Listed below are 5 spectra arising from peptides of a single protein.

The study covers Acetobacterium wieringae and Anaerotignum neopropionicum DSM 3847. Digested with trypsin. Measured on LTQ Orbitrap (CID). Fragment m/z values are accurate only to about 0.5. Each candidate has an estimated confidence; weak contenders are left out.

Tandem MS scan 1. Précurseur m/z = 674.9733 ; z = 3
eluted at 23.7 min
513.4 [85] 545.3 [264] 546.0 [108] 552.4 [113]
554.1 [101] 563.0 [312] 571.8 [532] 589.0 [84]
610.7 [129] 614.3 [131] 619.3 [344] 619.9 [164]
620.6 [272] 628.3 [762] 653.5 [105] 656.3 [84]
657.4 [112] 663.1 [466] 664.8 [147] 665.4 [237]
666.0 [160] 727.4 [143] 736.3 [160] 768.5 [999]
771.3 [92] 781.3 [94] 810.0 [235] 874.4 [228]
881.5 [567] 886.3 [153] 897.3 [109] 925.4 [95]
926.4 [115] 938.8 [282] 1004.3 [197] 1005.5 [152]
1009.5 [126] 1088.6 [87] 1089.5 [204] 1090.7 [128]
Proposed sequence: NHM(+15.99)SALTDQQISEFEEK, 99%
Ion assignments: {"768.5": "y(6)", "628.3": "b(11)++", "881.5": "y(7)", "571.8": "b(10)++", "663.1": "b(12)-H2O++", "619.3": "b(11)-H2O++", "563.0": "b(10)-H2O++", "810.0": "b(14)++", "874.4": "b(15)++", "736.3": "b(13)++", "886.3": "b(8) or y(15)++", "1009.5": "y(8)", "552.4": "y(4)", "771.3": "b(7)"}

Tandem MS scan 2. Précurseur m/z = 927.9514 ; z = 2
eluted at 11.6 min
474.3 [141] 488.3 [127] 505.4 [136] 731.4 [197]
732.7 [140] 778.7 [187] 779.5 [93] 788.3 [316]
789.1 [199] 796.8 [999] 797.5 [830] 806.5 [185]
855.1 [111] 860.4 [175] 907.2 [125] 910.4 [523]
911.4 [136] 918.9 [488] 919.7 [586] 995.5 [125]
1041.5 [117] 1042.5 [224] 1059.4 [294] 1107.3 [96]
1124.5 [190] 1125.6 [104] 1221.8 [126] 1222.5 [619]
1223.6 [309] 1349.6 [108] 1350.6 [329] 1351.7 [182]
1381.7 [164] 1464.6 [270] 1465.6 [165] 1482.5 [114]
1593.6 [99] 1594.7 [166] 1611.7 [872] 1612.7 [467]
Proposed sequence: FDKNKYQAEQETEPK, 99%
Ion assignments: {"796.8": "y(13)++", "1611.7": "b(13)", "1222.5": "y(10)", "918.9": "precursor-H2O++", "1612.7": "b(13) isotope", "1350.6": "y(11)", "1223.6": "y(10) isotope", "1059.4": "y(9)", "1464.6": "y(12)", "1042.5": "y(9)-NH3", "731.4": "y(6)", "1124.5": "b(9)", "806.5": "b(13)++", "1351.7": "y(11) isotope", "860.4": "y(7)", "1594.7": "b(13)-NH3", "1381.7": "b(11)", "474.3": "y(4)", "505.4": "b(4)", "488.3": "b(4)-NH3", "995.5": "b(8)", "1041.5": "y(9)-H2O", "1125.6": "b(9) isotope", "1593.6": "b(13)-H2O"}

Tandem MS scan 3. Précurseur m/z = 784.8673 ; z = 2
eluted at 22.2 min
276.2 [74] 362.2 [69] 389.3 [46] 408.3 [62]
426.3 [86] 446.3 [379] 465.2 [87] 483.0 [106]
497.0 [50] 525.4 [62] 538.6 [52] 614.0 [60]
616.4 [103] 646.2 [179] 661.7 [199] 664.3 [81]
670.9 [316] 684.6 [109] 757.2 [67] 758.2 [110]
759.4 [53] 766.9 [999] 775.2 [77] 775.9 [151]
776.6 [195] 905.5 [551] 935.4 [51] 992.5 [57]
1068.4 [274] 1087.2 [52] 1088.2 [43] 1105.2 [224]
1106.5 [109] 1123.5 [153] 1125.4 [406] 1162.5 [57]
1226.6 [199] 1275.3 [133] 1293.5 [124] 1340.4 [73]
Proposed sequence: EVNTGYEC(+57.02)GIGIEK, 99%
Ion assignments: {"905.5": "y(8)", "1125.4": "y(10)", "446.3": "y(4)", "670.9": "y(12)++", "1068.4": "y(9)", "661.7": "y(12)-H2O++", "1226.6": "y(11)", "646.2": "b(6)-H2O", "1123.5": "b(10)", "775.9": "precursor-H2O++", "1293.5": "b(12)", "483.0": "b(5)-H2O", "616.4": "y(6)", "426.3": "b(4)-H2O", "664.3": "b(6)", "775.2": "b(7)-H2O", "276.2": "y(2)", "1340.4": "y(12)", "614.0": "y(11)++", "992.5": "b(9)-H2O", "1162.5": "b(11)-H2O", "935.4": "b(8)-H2O", "389.3": "y(3)"}

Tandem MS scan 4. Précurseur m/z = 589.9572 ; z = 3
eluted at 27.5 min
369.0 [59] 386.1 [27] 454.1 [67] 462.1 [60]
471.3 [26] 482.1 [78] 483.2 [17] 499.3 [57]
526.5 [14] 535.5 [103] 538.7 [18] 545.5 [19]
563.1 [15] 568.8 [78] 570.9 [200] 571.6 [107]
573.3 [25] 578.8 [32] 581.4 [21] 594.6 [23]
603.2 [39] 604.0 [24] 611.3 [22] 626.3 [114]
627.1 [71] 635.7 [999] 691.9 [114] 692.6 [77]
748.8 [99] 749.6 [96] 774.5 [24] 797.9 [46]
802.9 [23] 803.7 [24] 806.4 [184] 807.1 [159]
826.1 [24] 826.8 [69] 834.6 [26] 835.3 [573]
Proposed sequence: VGDNIEAFTM(+15.99)EKIER, 99%
Ion assignments: {"635.7": "y(10)++", "835.3": "y(14)++", "570.9": "y(9)++", "806.4": "y(13)++", "691.9": "y(11)++", "626.3": "y(10)-H2O++", "535.5": "y(8)++", "748.8": "y(12)++", "499.3": "b(5)", "386.1": "b(4)", "611.3": "b(6)-NH3"}

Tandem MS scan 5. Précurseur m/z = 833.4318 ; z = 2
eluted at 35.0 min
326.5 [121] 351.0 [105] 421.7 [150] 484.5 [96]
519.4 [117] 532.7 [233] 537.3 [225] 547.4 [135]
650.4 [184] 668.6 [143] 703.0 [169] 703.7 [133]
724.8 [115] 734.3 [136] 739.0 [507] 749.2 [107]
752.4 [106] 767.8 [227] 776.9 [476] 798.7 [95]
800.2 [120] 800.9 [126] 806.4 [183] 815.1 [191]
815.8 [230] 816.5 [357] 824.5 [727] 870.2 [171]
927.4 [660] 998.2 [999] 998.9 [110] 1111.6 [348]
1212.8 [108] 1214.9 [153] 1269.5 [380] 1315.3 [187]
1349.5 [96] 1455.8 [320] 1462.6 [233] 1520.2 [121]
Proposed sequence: IPSVGTIAGC(+57.02)YITEGK, 99%
Ion assignments: {"998.2": "y(9)", "824.5": "precursor-H2O++", "927.4": "y(8)", "776.9": "y(15)++", "1269.5": "y(12)", "1111.6": "y(10)", "1455.8": "y(14)", "1462.6": "b(14)", "767.8": "y(15)-H2O++", "537.3": "b(6)-H2O", "650.4": "b(7)-H2O", "870.2": "y(7)", "668.6": "b(7)", "547.4": "y(5) or y(10)-H2O++", "1212.8": "y(11)"}

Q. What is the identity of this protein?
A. Translation initiation factor IF-2 (infB, A0ABY6HJ70, Acetobacterium wieringae).

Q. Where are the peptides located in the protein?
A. NHMSALTDQQISEFEEK (33-49), FDKNKYQAEQETEPK (50-64), IPSVGTIAGCYITEGK (654-669), EVNTGYECGIGIEK (702-715), VGDNIEAFTMEKIER (721-735).

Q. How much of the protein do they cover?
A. Covered residues: 77/735 (10%).